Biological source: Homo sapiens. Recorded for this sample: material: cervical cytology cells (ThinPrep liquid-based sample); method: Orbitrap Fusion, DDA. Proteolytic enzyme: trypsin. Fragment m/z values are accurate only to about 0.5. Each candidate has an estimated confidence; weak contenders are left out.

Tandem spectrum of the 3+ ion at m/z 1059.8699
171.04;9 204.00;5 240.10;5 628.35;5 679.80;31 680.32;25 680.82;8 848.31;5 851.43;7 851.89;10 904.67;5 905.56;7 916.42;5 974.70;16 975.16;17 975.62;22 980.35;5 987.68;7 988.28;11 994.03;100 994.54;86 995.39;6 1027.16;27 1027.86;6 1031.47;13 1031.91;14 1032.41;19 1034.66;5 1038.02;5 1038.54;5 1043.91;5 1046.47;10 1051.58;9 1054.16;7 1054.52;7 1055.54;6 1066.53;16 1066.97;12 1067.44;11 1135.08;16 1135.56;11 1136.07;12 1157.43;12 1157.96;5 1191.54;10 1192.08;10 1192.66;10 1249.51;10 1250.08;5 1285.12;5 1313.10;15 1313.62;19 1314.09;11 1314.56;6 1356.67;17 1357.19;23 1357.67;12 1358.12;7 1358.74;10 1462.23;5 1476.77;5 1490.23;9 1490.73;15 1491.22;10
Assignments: y9 at 974.70, y12++ +LRD at 679.80, y15++ +MPD at 851.89, y16++ +E at 916.42, y18++ +ML at 1038.02, y19++ +G at 1066.53, y20++ +H at 1135.08, y21++ +L at 1192.08, y22++ +D at 1249.51, y23++ +A at 1285.12, y24++ +G at 1313.62, y25++ +S at 1356.67, y27++ +PI at 1462.23, y27+++ at 975.16, y28++ +G at 1490.73, y28+++ at 994.03, y29+++ +V at 1027.16, b11 at 1046.47, b15 at 1476.77, a2 at 171.04, precursor-H2O+++ at 1054.16
Best match: VVGPISGADLHGMLEMPDLRDGSNVIVTER
Conf.: 90%
PTMs: none; Chemical formula: C135H225N39O45S2; Monoisotopic mass: 3176.5958 Da; Matched intensity: 42%; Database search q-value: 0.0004; Species: Homo sapiens; Neutral mass: 3176.588 Da